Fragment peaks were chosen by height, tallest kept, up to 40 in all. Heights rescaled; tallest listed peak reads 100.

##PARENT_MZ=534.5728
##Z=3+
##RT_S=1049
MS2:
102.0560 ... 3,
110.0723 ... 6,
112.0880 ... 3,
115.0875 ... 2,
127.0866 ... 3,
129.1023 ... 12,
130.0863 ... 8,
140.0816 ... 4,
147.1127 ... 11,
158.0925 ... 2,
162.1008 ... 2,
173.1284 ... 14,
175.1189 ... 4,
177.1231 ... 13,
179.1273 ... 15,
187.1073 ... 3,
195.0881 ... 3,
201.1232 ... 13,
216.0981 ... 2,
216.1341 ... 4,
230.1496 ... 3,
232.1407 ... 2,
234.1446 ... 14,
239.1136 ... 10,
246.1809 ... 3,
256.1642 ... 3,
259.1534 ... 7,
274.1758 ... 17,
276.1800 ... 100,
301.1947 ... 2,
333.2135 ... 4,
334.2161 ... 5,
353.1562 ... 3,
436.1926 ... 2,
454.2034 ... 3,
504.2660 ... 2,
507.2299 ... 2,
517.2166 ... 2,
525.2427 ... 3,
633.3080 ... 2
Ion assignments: 147.1127 [y1] | 246.1809 [y2] | 504.2660 [y4] | 633.3080 [y5] | 239.1136 [b2] | 353.1562 [b3] | 454.2034 [b4] | 525.2427 [b5] | 129.1023 [y1-H2O] | 130.0863 [y1-NH3] | 436.1926 [b4-H2O] | 507.2299 [b5-H2O] | 102.0560 [Imm-E] | 110.0723 [Imm-H]
Top candidate: THNTATDNNEEEVK, probability 0.99
Modified residues: none | Elemental formula: C63H100N20O29 | Explained intensity: 22% | Taxon: Brugia malayi

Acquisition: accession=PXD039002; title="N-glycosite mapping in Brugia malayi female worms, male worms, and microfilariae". Species sampled: Brugia malayi. Experimental condition: material: microfilariae; time: microfilariae; treatment: PNGase F deglycosylation in 18O water; extract: total tryptic peptides (no enrichment). The proteins were cleaved with trypsin. Fragmentation: HCD; instrument: Q Exactive.